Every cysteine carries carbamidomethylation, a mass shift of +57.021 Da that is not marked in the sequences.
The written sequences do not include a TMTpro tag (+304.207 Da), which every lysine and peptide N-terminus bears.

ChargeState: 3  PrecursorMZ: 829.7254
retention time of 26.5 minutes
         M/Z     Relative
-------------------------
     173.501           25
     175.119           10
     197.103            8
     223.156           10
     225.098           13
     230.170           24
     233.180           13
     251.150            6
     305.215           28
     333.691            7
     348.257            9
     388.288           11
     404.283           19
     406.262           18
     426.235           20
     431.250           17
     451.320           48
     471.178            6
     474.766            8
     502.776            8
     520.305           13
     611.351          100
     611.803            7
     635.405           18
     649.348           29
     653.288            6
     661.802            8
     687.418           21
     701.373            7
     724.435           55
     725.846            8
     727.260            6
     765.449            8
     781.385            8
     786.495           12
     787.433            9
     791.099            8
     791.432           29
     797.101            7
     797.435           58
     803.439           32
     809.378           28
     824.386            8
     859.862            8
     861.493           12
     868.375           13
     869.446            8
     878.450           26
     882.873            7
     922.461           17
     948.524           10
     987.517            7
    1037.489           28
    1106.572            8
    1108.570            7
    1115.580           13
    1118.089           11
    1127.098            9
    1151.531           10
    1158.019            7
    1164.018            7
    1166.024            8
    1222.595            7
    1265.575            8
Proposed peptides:
1) TNECLDNNGGCSHICK	99%
Formula: C87[13C]14H165N27[15N]4O35S3 | Mass error: -2.2 ppm | Backbone bonds with an ion: 13 of 15 | Source protein: Low-density lipoprotein receptor (Ldlr, P35952) | Protein positions: 316-331 | Taxon: Rattus norvegicus | Observed mass: 2486.154 Da | Order not fixed by the main ion series: G9-C11
What each peak is: 197.10 is internal SH-CO, 223.16 is internal HI-CO, 225.10 is internal SH, 251.15 is internal HI, 305.22 is whole tag, 406.26 is b1, 431.25 is y4²⁺, 451.32 is y1, 474.77 is y5²⁺, 520.31 is b2, 611.35 is y2, 611.80 is y8²⁺, 649.35 is b3, 724.44 is y3, 725.85 is y10²⁺, 781.39 is a4, 809.38 is b4, 861.49 is y4, 922.46 is b5, 948.52 is y5, 1037.49 is b6, 1151.53 is b7, 1222.60 is y8, 1265.58 is b8

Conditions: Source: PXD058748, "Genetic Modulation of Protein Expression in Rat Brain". organism=Rattus norvegicus. Experimental condition: material: whole brain. Digest: trypsin. Instrument = Orbitrap Fusion; fragmentation = HCD.